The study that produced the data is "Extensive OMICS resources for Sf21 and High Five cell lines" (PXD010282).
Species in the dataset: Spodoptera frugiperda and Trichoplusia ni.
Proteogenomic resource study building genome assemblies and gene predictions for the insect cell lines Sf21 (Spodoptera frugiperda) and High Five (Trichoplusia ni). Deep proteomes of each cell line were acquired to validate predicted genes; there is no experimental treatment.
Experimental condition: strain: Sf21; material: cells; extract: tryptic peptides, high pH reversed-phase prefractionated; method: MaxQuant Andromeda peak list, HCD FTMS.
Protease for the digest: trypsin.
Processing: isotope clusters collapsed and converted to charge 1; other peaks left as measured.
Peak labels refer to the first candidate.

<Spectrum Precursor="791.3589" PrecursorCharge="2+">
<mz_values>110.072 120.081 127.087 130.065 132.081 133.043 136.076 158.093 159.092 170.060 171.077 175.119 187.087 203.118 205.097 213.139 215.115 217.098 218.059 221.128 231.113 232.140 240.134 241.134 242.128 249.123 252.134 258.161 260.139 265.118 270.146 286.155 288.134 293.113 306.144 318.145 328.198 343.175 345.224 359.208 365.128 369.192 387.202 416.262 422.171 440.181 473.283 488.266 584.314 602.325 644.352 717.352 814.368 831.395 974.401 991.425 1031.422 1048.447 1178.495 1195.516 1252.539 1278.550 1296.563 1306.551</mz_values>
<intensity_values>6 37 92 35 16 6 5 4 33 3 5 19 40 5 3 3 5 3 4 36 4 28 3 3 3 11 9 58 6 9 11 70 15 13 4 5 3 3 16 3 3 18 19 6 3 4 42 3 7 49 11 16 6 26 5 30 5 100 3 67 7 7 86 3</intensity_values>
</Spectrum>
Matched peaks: 120.081: imm(F), 133.043: imm(C(cam)), 158.093: y1-NH3, 159.092: imm(W), 175.119: y1, 205.097: internal FG, 215.115: y2-NH3, 218.059: internal GC[Carbamidomethyl], 221.128: internal TF-CO, 231.113: internal TF-H2O, 232.140: y2, 249.123: internal TF, 258.161: a2, 260.139: internal WT-CO, 286.155: b2, 288.134: internal WT, 306.144: internal TFG, 328.198: y3-NH3, 345.224: y3, 359.208: a3, 365.128: internal FGC[Carbamidomethyl], 369.192: b3-H2O, 387.202: b3, 416.262: y4, 473.283: y5, 584.314: y6-H2O, 602.325: y6, 717.352: y7, 814.368: y8-NH3, 831.395: y8, 974.401: y9-NH3, 991.425: y9, 1031.422: y10-NH3, 1048.447: y10, 1178.495: y11-NH3, 1195.516: y11, 1278.550: y12-H2O, 1296.563: y12
First choice: VWTFGC[Carbamidomethyl]NDEGALGR
Confidence: confident
Alternatives: none in contention
PTMs: carbamidomethylation on C6 | Theoretical neutral mass: 1580.7042 Da | Precursor error: -0.6 ppm | Share of listed intensity explained: 74% | Backbone bonds with an ion: 12 of 13 | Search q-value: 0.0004 | Neutral mass: 1580.703 Da